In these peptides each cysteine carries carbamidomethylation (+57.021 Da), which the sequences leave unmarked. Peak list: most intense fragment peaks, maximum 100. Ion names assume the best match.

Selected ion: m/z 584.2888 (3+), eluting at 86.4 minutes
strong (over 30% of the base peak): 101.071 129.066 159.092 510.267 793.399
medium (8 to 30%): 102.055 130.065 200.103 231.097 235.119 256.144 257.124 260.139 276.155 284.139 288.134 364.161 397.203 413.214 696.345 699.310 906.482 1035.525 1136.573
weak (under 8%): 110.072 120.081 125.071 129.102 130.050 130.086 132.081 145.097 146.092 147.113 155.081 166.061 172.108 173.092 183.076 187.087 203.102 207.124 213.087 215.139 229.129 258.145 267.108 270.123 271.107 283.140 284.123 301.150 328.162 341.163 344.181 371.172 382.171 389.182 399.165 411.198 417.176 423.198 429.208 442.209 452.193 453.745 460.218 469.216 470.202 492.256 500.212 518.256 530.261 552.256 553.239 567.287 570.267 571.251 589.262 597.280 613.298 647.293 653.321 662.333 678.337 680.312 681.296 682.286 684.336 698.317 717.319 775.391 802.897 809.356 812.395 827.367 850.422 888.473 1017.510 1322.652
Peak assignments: a2 101.071; Imm-E 102.055; Imm-H 110.072; b2 129.066; y1-18 129.102; y1-17 130.086; internal AT-28 145.097; y1 147.113; internal AT-18 155.081; Imm-W 159.092; internal AQ-28 172.108; internal AT 173.092; internal AQ 200.103; internal TE-28 203.102; internal PH-28 207.124; internal TE-18 213.087; a3 229.129; internal TE 231.097; internal PH 235.119; internal PW-28 256.144; b3 257.124; y2-18 258.145; internal TW-28 260.139; internal HE 267.108; internal TW-18 270.123; y2 276.155; internal QAT-18 283.140; internal PW 284.139; internal TW 288.134; internal QAT 301.150; b4 328.162; internal TEL 344.181; internal PHE 364.161; internal TWT-18 371.172; internal TWT 389.182; y6^2+ 397.203; internal WTE-18 399.165; b5-18 411.198; y3 413.214; internal WTE 417.176; b5 429.208; y7^2+ 453.745; internal ATWT 460.218; y4-18 492.256; y4 510.267; internal WTEL 530.261; b6-18 597.280; internal PWPHE 647.293; y10-17^2+ 653.321; y5-18 678.337; y5 696.345; b7-17 699.310; y6-18 775.391; y6 793.399; y13-18^2+ 802.897; b8-18 827.367; y7-18 888.473; y7 906.482; y8-18 1017.510; y8 1035.525; y9 1136.573; y10 1322.652
Putative peptide: GAQATWTELPWPHEK (very strong)
Modifications: none
Elemental formula: C81H115N21O23
Precursor mass error: -1.7 ppm
Cleavages seen: 13 of 14
Species: Homo sapiens
Observed mass: 1749.845 Da
Order not fixed by the main ion series: G1-A2

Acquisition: Sample source (organism): Homo sapiens. Experimental condition: extract: depleted plasma, basic reversed-phase peptide fraction; fraction: 2. Which fragmentation method? HCD.